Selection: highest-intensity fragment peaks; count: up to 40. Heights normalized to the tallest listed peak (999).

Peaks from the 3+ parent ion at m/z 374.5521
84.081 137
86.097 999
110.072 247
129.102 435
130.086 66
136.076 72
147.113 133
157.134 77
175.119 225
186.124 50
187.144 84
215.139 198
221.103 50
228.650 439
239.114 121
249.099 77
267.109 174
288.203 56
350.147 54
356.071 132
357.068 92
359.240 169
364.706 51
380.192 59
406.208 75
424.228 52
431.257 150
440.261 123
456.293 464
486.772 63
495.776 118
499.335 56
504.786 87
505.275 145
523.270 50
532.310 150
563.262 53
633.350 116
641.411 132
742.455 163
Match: IEHTGKPAIR (prob. 99%)
Chemical formula: C49H84N16O14 | Monoisotopic mass: 1120.6353 Da | Error: -0.7 ppm | Intensity explained: 69% | Bonds covered: 8 of 9 | Species: Nasonia vitripennis | Measured neutral mass: 1120.634 Da | Residues the ladder does not order: G5-K6
Ion assignments: 84.08 imm K-NH3, 86.10 imm L/I, 110.07 imm H, 175.12 y1+, 186.12 internal GK, 215.14 a2+, 221.10 internal HT-H2O, 228.65 y4++, 239.11 internal HT, 249.10 internal EH-H2O, 267.11 internal EH, 288.20 y2+, 359.24 y3+, 380.19 b3+, 424.23 internal HTGK, 431.26 y8-H2O++, 440.26 y8++, 456.29 y4+, 495.78 y9-H2O++, 504.79 y9++, 641.41 y6+, 742.46 y7+

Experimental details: The specimen is from Nasonia vitripennis. Protein cleavage by trypsin. The spectra were recorded on Q Exactive HF.